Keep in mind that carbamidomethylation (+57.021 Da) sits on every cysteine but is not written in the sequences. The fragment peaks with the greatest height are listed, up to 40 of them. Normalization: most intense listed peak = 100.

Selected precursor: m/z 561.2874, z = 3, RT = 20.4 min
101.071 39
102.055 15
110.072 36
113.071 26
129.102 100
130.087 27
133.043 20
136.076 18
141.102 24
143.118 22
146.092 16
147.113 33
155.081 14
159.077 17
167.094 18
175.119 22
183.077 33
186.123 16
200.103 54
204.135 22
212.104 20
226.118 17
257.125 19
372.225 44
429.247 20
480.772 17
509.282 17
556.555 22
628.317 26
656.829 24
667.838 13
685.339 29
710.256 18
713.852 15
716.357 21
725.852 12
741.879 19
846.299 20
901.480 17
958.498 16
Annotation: nothing assigned
Leading candidate: none found
Neutral mass: 1680.840 Da

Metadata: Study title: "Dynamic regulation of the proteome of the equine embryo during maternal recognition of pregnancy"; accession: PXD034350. Sampled organism(s): Equus caballus. Conditions of this sample: material: embryo (conceptus). The protein sample was treated with trypsin for digestion. Instrument and fragmentation method: Q Exactive HF, HCD.